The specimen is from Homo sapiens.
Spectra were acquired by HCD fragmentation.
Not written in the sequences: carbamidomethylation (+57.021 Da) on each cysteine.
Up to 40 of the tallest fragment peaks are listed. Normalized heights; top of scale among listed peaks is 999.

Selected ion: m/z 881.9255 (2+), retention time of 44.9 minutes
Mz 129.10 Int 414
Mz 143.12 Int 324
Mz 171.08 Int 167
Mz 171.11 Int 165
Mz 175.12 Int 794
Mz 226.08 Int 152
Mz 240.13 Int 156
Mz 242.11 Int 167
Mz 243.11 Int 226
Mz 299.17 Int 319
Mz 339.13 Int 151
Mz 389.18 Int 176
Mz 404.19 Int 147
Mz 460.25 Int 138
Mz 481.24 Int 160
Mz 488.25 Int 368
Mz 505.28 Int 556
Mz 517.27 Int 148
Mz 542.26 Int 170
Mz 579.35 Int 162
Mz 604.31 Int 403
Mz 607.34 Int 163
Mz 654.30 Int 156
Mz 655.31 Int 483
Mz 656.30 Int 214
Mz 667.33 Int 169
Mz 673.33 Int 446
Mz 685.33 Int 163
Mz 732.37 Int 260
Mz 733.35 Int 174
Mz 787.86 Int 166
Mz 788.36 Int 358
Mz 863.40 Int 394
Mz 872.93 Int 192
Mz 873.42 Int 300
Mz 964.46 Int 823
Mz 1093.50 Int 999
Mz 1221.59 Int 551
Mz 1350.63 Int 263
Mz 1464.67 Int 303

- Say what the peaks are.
    143.12 a2
  171.11 b2
  175.12 y1
  243.11 internal QN
  299.17 b3
  404.19 y3
  517.27 y4
  542.26 b5
  604.31 y5
  732.37 y6
  787.86 y13-H2O²⁺
  788.36 y13-NH3²⁺
  863.40 y7
  872.93 p-H2O²⁺
  873.42 p-NH3²⁺
  964.46 y8
  1093.50 y9
  1221.59 y10
  1350.63 y11
  1464.67 y12

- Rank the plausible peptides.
  GIQNEKETMQSLNDR [high, 99%]